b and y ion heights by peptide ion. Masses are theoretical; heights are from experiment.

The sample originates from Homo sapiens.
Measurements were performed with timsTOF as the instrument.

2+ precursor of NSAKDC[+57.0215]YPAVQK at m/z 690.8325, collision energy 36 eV
273.1194 33 b3+
275.1714 50 y2+
445.2769 30 y4+
542.3297 36 y5+
705.3930 37 y6+
839.3352 100 b7+
865.4236 25 y7+
980.4506 53 y8+
1007.4251 37 b9+
1106.4935 25 b10+
1108.5455 30 y9+
1179.5826 43 y10+

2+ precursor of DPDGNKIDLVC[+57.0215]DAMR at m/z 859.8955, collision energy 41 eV
377.1966 61 y3+
492.2235 80 y4+
499.1783 68 b5+
627.2733 92 b6+
652.2542 72 y5+
740.3574 86 b7+
751.3226 69 y6+
855.3843 87 b8+
864.4066 68 y7+
968.4683 74 b9+
979.4336 100 y8+
1067.5367 64 b10+
1092.5176 73 y9+
1220.6125 26 y10+

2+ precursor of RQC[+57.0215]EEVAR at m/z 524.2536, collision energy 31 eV
246.1561 28 y2+
285.1670 24 b2+
345.2245 27 y3+
445.1976 21 b3+
474.2671 29 y4+
574.2402 28 b4+
603.3097 17 y5+
703.2828 100 b5+
763.3403 34 y6+
802.3512 79 b6+
873.3883 44 b7+
891.3989 75 y7+

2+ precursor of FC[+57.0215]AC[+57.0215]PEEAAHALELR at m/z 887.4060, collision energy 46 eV
308.1064 49 b2+
379.1435 59 b3+
417.2456 47 y3+
530.3297 34 y4+
539.1741 30 b4+
601.3668 34 y5+
738.4257 26 y6+
765.2695 42 b6+
809.4628 100 y7+
880.4999 43 y8+
1009.5425 18 y9+
1173.4452 38 b10+
1235.6378 60 y11+
1244.4823 36 b11+
1466.7057 26 y13+

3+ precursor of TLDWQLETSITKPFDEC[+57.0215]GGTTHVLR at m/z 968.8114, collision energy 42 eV
215.1390 83 b2+
330.1660 80 b3+
387.2714 34 y3+
516.2453 44 b4+
524.3303 27 y4+
622.7880 66 y11++
644.3038 51 b5+
726.4257 21 y6+
744.8486 58 y13++
757.3879 60 b6+
757.3985 73 b13++
808.8961 32 y14++
859.4200 77 y15++
886.4305 43 b7+
888.4462 21 b15++
915.9620 43 y16++
959.4780 76 y17++
1000.4993 34 y9+
1010.0018 82 y18++
1074.5103 100 b9+
1074.5232 60 y19++
1129.5419 15 y10+
1131.0652 58 y20++
1187.5942 35 b10+
1195.0945 20 y21++
1244.5688 18 y11+
1259.5814 16 b22++
1288.1342 46 y22++
1288.6420 7 b11+
1345.6476 27 y23++
1616.7849 12 y14+

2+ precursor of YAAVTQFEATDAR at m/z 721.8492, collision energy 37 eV
235.1077 27 b2+
246.1561 26 y2+
306.1448 100 b3+
361.1830 10 y3+
405.2133 11 b4+
462.2307 29 y4+
506.2609 17 b5+
533.2678 29 y5+
634.3195 22 b6+
662.3104 62 y6+
781.3879 14 b7+
809.3788 94 y7+
910.4305 8 b8+
937.4374 32 y8+
981.4677 8 b9+
1038.4851 91 y9+
1082.5153 4 b10+
1137.5535 10 y10+
1208.5906 26 y11+
1279.6277 6 y12+

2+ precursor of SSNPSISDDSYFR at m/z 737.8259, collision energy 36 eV
289.1143 75 b3+
322.1874 43 y2+
386.1670 25 b4+
473.1991 39 b5+
572.2827 100 y4+
586.2831 28 b6+
673.3151 24 b7+
687.3097 36 y5+
802.3366 43 y6+
889.3687 91 y7+
1002.4527 39 y8+
1089.4847 48 y9+
1186.5375 19 y10+
1300.5804 12 y11+

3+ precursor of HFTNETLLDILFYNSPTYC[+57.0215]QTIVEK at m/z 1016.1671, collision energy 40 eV
536.2589 67 b9++
589.3555 65 y5+
592.8010 73 b10++
619.8079 96 y10++
649.3430 75 b11++
717.4141 77 y6+
801.8771 77 y13++
843.3995 100 b7+
877.4448 65 y7+
904.9464 81 b15++
956.4836 52 b8+
1184.5946 33 b10+
1297.6787 29 b11+

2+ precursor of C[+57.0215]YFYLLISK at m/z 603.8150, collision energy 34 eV
234.1448 54 y2+
324.1013 100 b2+
347.2289 46 y3+
460.3130 23 y4+
471.1697 46 b3+
573.3970 79 y5+
634.2330 35 b4+
736.4603 58 y6+
747.3171 21 b5+
860.4011 9 b6+
883.5287 62 y7+
1046.5920 17 y8+

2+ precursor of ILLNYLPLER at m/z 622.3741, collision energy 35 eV
340.2595 50 b3+
514.2984 100 y4+
617.3657 21 b5+
627.3824 79 y5+
790.4457 62 y6+
904.4887 52 y7+
1017.5728 21 y8+
1130.6569 5 y9+